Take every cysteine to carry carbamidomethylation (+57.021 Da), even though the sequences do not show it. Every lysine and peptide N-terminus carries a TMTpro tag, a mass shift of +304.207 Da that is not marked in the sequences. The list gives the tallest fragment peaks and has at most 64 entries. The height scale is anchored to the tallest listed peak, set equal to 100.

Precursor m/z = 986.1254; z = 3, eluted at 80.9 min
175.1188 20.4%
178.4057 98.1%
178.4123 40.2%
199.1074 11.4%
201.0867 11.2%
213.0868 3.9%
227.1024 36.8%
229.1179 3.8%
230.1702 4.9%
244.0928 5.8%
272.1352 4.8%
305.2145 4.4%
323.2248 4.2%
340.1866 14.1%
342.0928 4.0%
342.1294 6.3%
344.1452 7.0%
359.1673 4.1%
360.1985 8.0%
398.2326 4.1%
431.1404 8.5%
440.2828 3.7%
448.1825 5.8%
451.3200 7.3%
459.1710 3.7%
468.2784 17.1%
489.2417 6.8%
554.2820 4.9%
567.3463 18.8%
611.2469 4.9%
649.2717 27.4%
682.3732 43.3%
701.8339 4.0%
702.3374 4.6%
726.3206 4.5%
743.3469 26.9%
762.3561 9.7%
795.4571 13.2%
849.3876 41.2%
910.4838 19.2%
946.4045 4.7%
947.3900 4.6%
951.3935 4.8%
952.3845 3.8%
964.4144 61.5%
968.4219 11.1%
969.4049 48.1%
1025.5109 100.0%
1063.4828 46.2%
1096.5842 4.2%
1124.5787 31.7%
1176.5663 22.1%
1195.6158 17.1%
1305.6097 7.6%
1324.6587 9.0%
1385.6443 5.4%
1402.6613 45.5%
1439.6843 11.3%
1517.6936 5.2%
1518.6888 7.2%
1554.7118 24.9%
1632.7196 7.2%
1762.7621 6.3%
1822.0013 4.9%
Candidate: YVDLDDVAEDDPELVDSICENAR (near certain)
Modifications: only the fixed ones; Formula: C118[13C]7H195N29[15N]2O49S; Theoretical neutral mass: 2955.3616 Da; Precursor mass error: -2.4 ppm; Intensity explained: 73%; Bonds covered: 21 of 22; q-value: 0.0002; Species: Homo sapiens; Termini: one end was not made by the enzyme; Order taken from the database: N21-A22
Peak labels:
175.1188 20.4% y1
178.4057 98.1% none
178.4123 40.2% none
199.1074 11.4% internal PE-CO
201.0867 11.2% internal AE
213.0868 3.9% internal DP
227.1024 36.8% internal PE
229.1179 3.8% internal DL
230.1702 4.9% none
244.0928 5.8% internal EN
272.1352 4.8% none
305.2145 4.4% whole tag
323.2248 4.2% none
340.1866 14.1% internal PEL
342.0928 4.0% none
342.1294 6.3% internal DPE
344.1452 7.0% internal DLD
359.1673 4.1% none
360.1985 8.0% y3
398.2326 4.1% none
431.1404 8.5% internal AEDD
440.2828 3.7% a1
448.1825 5.8% none
451.3200 7.3% none
459.1710 3.7% internal DLDD
468.2784 17.1% b1
489.2417 6.8% y4
554.2820 4.9% internal PELVD
567.3463 18.8% b2
611.2469 4.9% none
649.2717 27.4% y5
682.3732 43.3% b3
701.8339 4.0% y12(2+)
702.3374 4.6% y12(2+) M+1
726.3206 4.5% none
743.3469 26.9% none
762.3561 9.7% y6
795.4571 13.2% b4
849.3876 41.2% y7
910.4838 19.2% b5
946.4045 4.7% y8-H2O
947.3900 4.6% y8-NH3
951.3935 4.8% none
952.3845 3.8% none
964.4144 61.5% y8
968.4219 11.1% none
969.4049 48.1% none
1025.5109 100.0% b6
1063.4828 46.2% y9
1096.5842 4.2% a7
1124.5787 31.7% b7
1176.5663 22.1% y10
1195.6158 17.1% b8
1305.6097 7.6% y11
1324.6587 9.0% b9
1385.6443 5.4% y12-NH3
1402.6613 45.5% y12
1439.6843 11.3% b10
1517.6936 5.2% y13
1518.6888 7.2% y13 M+1
1554.7118 24.9% b11
1632.7196 7.2% y14
1762.7621 6.3% none
1822.0013 4.9% none

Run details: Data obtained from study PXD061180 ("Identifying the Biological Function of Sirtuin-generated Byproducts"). Origin (species): Homo sapiens. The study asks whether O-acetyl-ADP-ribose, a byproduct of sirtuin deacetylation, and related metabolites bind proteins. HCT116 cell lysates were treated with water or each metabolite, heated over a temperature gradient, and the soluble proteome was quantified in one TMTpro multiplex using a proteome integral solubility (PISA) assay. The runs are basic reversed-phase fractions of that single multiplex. Sample conditions: strain: HCT116; material: cell lysate; extract: soluble fraction after 48-58 °C heat gradient; multiplexed treatments: water control, O-acetyl-ADP-ribose, ADP-ribose, nicotinamide, NAD, AMP (1 mM each). Proteins were cut into peptides with trypsin. MS instrument: Orbitrap Fusion Lumos | fragmentation: HCD.